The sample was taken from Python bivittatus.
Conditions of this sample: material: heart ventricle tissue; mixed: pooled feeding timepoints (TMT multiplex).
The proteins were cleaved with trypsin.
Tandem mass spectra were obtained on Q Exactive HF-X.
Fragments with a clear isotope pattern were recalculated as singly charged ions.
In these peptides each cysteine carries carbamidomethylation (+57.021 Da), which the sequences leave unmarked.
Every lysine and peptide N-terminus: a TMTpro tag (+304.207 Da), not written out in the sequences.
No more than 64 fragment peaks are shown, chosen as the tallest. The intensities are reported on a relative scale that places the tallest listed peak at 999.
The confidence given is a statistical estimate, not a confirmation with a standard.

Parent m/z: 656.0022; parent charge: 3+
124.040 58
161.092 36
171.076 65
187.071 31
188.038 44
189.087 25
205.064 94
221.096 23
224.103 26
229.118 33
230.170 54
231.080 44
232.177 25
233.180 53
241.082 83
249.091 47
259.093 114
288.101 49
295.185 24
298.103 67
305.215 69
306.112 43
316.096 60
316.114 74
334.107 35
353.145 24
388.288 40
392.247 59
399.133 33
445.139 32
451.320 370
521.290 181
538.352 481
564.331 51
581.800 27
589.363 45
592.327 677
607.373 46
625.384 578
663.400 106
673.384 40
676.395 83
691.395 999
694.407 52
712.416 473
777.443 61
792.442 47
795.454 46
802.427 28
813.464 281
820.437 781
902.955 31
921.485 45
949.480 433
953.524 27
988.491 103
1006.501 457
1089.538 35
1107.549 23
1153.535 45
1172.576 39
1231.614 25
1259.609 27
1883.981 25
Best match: SEAVEEGM(+15.99)TSSSK (near certain, 99%)
Modified residues: oxidation on M8
Calculated mass: 1964.9858 Da
Precursor error: -0.5 ppm
Protein's organism: Python bivittatus
Order taken from the database: none
Fragment ions: internal TS-CO 161.092 | internal TS-H2O 171.076 | internal EG 187.071 | internal TS 189.087 | internal GM(+15.99) 205.064 | internal M(+15.99)T-CO 221.096 | internal VE 229.118 | internal M(+15.99)T-H2O 231.080 | internal EE-H2O 241.082 | internal M(+15.99)T 249.091 | internal EE 259.093 | internal GM(+15.99)T-H2O 288.101 | internal EEG-H2O 298.103 | tag ion 305.215 | internal GM(+15.99)T 306.112 | internal EGM(+15.99)-H2O 316.096 | internal EEG 316.114 | internal EGM(+15.99) 334.107 | b(1)+ 392.247 | y(1)+ 451.320 | b(2)+ 521.290 | y(2)+ 538.352 | a(3)+ 564.331 | b(3)+ 592.327 | y(3)-H2O+ 607.373 | y(3)+ 625.384 | a(4)+ 663.400 | b(4)-H2O+ 673.384 | b(4)+ 691.395 | y(4)-H2O+ 694.407 | y(4)+ 712.416 | a(5)+ 792.442 | y(5)-H2O+ 795.454 | b(5)-H2O+ 802.427 | y(5)+ 813.464 | b(5)+ 820.437 | a(6)+ 921.485 | b(6)+ 949.480 | y(7)-CH4SO+ 953.524 | b(7)-H2O+ 988.491 | b(7)+ 1006.501 | b(8)-CH4SO+ 1089.538 | b(8)+ 1153.535